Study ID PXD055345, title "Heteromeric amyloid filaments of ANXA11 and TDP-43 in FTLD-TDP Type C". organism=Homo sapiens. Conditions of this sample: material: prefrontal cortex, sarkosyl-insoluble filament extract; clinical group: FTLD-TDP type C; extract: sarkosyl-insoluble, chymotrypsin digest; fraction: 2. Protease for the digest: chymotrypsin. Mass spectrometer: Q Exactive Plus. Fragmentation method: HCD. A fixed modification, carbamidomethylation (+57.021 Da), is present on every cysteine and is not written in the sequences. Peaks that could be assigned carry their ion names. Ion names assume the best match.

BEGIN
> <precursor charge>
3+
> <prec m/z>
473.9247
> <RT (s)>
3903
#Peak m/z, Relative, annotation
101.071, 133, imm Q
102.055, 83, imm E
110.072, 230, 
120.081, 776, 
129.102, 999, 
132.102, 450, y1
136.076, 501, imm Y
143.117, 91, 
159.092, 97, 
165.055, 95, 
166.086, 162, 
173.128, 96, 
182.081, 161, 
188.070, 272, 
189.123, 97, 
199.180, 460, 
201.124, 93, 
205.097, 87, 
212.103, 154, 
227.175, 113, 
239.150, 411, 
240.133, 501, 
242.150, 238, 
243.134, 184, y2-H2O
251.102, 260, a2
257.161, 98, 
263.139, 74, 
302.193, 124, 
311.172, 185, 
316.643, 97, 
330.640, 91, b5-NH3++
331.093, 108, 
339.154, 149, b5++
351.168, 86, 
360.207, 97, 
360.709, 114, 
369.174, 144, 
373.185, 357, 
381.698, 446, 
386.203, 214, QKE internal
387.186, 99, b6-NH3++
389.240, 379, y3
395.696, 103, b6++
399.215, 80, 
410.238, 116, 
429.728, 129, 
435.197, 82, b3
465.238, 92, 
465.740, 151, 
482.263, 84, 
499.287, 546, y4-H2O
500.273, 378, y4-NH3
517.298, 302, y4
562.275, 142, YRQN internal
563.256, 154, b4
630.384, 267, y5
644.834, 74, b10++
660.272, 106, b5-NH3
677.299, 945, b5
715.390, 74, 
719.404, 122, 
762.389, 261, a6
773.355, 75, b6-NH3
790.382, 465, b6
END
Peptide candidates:
1. DYRQNLIQKEL (99%)
Mods: none
Formula: C62H102N18O20
Calculated mass: 1418.7518 Da
Mass error: +0.3 ppm
Explained intensity: 45%
Protein match: 2',5'-phosphodiesterase 12 (PDE12, Q6L8Q7)
Position in protein: 329-339
Organism: Homo sapiens